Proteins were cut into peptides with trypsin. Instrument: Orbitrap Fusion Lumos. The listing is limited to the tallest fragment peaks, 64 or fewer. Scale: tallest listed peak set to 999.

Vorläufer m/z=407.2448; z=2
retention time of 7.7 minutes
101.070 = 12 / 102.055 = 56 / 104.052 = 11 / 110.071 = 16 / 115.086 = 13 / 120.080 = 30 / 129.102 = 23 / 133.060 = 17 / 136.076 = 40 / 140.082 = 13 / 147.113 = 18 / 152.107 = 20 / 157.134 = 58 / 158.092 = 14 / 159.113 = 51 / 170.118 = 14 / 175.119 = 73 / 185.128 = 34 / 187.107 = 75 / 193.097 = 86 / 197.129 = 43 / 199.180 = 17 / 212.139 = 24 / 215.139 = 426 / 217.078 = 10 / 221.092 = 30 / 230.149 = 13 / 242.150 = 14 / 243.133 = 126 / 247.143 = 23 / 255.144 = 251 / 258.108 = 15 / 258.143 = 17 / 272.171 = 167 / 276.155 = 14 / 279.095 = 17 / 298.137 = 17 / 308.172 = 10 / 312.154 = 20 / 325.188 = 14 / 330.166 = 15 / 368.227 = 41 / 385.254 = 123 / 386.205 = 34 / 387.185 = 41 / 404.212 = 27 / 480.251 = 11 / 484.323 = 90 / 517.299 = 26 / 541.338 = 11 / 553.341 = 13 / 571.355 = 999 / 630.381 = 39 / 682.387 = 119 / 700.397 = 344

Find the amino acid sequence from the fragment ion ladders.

The 2+ precursor at m/z 407.2448 corresponds to a neutral mass of 812.475 Da.

Stepping through the y ions from the C-terminus, beginning from water plus a proton (19.018):
y1 175.119: +156.101 = R
y2 272.171: +97.052 = P
y3 385.254: +113.083 = L/I
y4 484.323: +99.069 = V
y5 571.355: +87.032 = S
y6 700.397: +129.042 = E
Spacing between the final y ion and MH+: 113.09 = L/I

b ladder as read from the N-terminus, with a proton (1.007) as the base:
b2 243.133: +242.126 = a gap, perhaps E + L/I, or K + N
b3 330.166: +87.033 = S

The matched peptide is LESVLPR, calculated mass 812.476 Da. These steps cannot tell L from I.

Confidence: 99%
Annotation: 102.06 is E immonium; 158.09 is y1-NH3; 159.11 is internal SV-CO; 175.12 is y1; 187.11 is internal SV; 215.14 is a2; 243.13 is b2; 255.14 is y2-NH3; 272.17 is y2; 312.15 is b3-H2O; 330.17 is b3; 368.23 is y3-NH3; 385.25 is y3; 484.32 is y4; 553.34 is y5-H2O; 571.36 is y5; 682.39 is y6-H2O; 700.40 is y6